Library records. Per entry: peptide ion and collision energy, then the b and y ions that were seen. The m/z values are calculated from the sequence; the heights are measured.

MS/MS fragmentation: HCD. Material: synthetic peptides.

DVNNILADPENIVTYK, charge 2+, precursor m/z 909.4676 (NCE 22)
147.11;0.05 = y1
215.10;0.04 = b2
310.18;0.08 = y2
329.15;0.07 = b3
411.22;0.22 = y3
443.19;0.46 = b4
510.29;0.14 = y4
556.27;1.00 = b5
623.38;0.02 = y5
669.36;0.27 = b6
737.42;0.03 = y6
740.39;0.18 = b7
802.42;0.04 = y14^2+
855.42;0.12 = b8
866.46;0.01 = y7
963.51;0.47 = y8
1078.54;0.45 = y9
1149.58;0.52 = y10
1262.66;0.72 = y11
1308.64;0.03 = b12
1375.75;0.06 = y12
1407.71;0.03 = b13
1489.79;0.02 = y13

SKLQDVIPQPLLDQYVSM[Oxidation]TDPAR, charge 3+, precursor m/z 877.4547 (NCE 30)
175.12;0.10 = y1
216.13;0.07 = b2
329.22;0.02 = b3
343.21;0.90 = y3
397.18;0.02 = y7^2+
441.26;0.03 = b8^2+
446.71;0.02 = y8^2+
457.28;0.04 = b4
458.24;0.11 = y4
505.29;0.12 = b9^2+
528.24;0.02 = y9^2+
553.81;0.18 = b10^2+
559.28;0.19 = y5
572.30;0.10 = b5
610.36;0.08 = b11^2+
671.37;0.31 = b6
706.32;0.17 = y6
784.46;1.00 = b7
788.44;0.04 = b14^2+
793.35;0.79 = y7
811.40;0.40 = y14^2+
869.97;0.05 = b15^2+
881.51;0.05 = b8
892.42;0.61 = y8
923.95;0.15 = y16^2+
980.50;0.07 = y17^2+
1009.57;0.67 = b9
1055.48;0.38 = y9
1144.58;0.04 = b20^2+
1183.54;0.16 = y10
1219.70;0.13 = b11
1298.57;0.32 = y11
1332.79;0.06 = b12
1411.65;0.18 = y12
1447.82;0.03 = b13
1524.74;0.04 = y13
1621.79;0.15 = y14

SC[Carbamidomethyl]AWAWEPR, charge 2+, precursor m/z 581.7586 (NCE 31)
175.12;0.06 = y1
248.07;0.49 = b2
272.17;0.74 = y2
319.11;0.42 = b3
401.21;0.14 = y3
505.19;0.06 = b4
576.22;0.08 = b5
587.29;0.52 = y4
658.33;0.94 = y5
762.30;0.02 = b6
844.41;0.86 = y6
915.45;1.00 = y7

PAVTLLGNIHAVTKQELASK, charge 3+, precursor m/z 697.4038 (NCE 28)
147.11;0.08 = y1
169.10;0.74 = b2
234.14;0.03 = y2
268.17;0.48 = b3
305.18;0.03 = y3
369.21;0.11 = b4
418.27;0.03 = y4
482.30;0.19 = b5
508.80;0.08 = b10^2+
537.81;0.02 = y10^2+
544.32;0.03 = b11^2+
593.85;0.03 = b12^2+
595.38;0.14 = b6
606.34;0.09 = y11^2+
719.90;0.03 = y13^2+
748.41;0.72 = y14^2+
804.96;0.84 = y15^2+
861.50;0.49 = y16^2+
879.53;0.03 = b9
904.51;0.13 = y8
912.02;1.00 = y17^2+
961.56;0.83 = y18^2+
997.08;0.42 = y19^2+
1003.58;0.04 = y9
1074.62;0.16 = y10
1211.67;0.08 = y11

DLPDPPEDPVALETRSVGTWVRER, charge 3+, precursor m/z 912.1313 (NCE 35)
175.12;0.32 = y1
229.12;0.10 = b2
304.16;0.04 = y2
326.17;0.02 = b3
441.20;0.02 = b4
673.87;0.16 = y11^2+
745.41;0.06 = y5
830.45;0.08 = y14^2+
879.98;0.04 = y15^2+
903.48;0.04 = y7
928.51;1.00 = y16^2+
986.02;0.08 = y17^2+
1050.55;0.06 = y18^2+
1099.07;0.28 = y19^2+
1147.60;0.32 = y20^2+

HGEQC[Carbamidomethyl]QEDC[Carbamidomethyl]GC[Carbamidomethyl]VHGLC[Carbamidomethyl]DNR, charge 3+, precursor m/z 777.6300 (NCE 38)
175.12;0.13 = y1
195.09;0.47 = b2
289.16;0.94 = y2
306.61;0.03 = b5^2+
324.13;0.15 = b3
404.19;0.06 = y3
435.16;0.06 = b7^2+
436.20;0.24 = y7^2+
452.19;0.20 = b4
492.68;0.03 = b8^2+
564.22;0.17 = y4
594.26;0.01 = y10^2+
612.22;0.13 = b5
674.27;0.07 = y11^2+
677.30;0.16 = y5
731.78;0.03 = y12^2+
734.33;1.00 = y6
740.28;0.19 = b6
796.31;0.02 = y13^2+
799.28;0.04 = b13^2+
827.79;0.04 = b14^2+
869.32;0.13 = b7
871.38;0.64 = y7
940.35;0.03 = y15^2+
970.45;0.13 = y8
984.35;0.22 = b8
1021.86;0.01 = b17^2+
1097.41;0.03 = y18^2+
1130.48;0.04 = y9
1144.38;0.04 = b9
1187.50;0.09 = y10
1201.40;0.07 = b10
1347.54;0.06 = y11
1361.43;0.09 = b11
1460.50;0.05 = b12
1462.56;0.04 = y12
1591.60;0.01 = y13

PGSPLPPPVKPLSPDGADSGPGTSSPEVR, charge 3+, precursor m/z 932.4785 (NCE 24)
155.08;0.05 = b2
175.12;0.02 = y1
242.11;0.20 = b3
274.19;0.07 = y2
339.17;0.07 = b4
452.25;0.54 = b5
465.24;0.07 = y9^2+
493.75;0.02 = y10^2+
500.28;0.05 = y4
549.30;0.07 = b6
587.31;0.02 = y5
674.35;0.07 = y6
740.41;0.12 = b15^2+
764.85;0.17 = y16^2+
804.44;0.02 = b17^2+
808.36;0.05 = y17^2+
861.96;0.12 = b18^2+
905.47;0.02 = b19^2+
913.43;0.10 = y19^2+
929.47;0.17 = y9
933.98;0.05 = b20^2+
970.57;0.05 = b10
977.48;0.05 = y20^2+
986.49;0.10 = y10
1073.52;0.15 = y11
1075.54;0.07 = y22^2+
1124.07;0.22 = y23^2+
1172.59;1.00 = y24^2+
1188.55;0.07 = y12
1229.13;0.05 = y25^2+
1261.62;0.02 = b27^2+
1267.74;0.05 = b13
1277.66;0.07 = y26^2+
1316.61;0.10 = y14
1528.69;0.05 = y16

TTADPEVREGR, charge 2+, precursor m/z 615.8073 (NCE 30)
203.10;0.03 = b2
232.14;0.06 = y2
308.68;0.05 = y5^2+
389.17;0.02 = b4
421.73;1.00 = y7^2+
479.24;0.01 = y8^2+
842.45;0.02 = y7
999.47;0.03 = b9

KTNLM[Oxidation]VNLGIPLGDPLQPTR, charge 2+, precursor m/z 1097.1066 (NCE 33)
175.12;0.05 = y1
373.22;0.13 = y3
604.31;0.02 = b5
703.38;0.05 = b6
711.41;1.00 = y6
817.42;0.03 = b7
826.44;0.02 = y7
883.46;0.07 = y8
930.51;0.07 = b8
987.53;0.03 = b9
1093.60;0.70 = y10
1100.61;0.15 = b10
1206.68;0.05 = y11
1263.71;0.26 = y12
1376.79;0.09 = y13
1482.80;0.02 = b14
1490.83;0.10 = y14
1589.90;0.06 = y15

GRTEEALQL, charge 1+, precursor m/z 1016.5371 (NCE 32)
214.13;0.30 = b2
260.16;0.17 = y2
315.18;0.17 = b3
373.24;0.09 = y3
444.22;0.57 = b4
444.28;0.09 = y4
573.26;1.00 = b5
644.30;0.26 = b6
757.38;0.39 = b7
885.44;0.65 = b8

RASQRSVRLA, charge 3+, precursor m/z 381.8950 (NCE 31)
203.14;0.12 = y2
228.15;0.26 = b2
300.17;0.31 = b5^2+
315.18;0.46 = b3
343.69;0.24 = b6^2+
351.22;0.07 = y6^2+
359.24;0.34 = y3
393.22;0.42 = b7^2+
443.24;0.28 = b4
458.31;0.35 = y4
458.77;0.53 = y8^2+
471.27;0.03 = b8^2+
494.29;1.00 = y9^2+
527.82;0.03 = b9^2+
545.34;0.93 = y5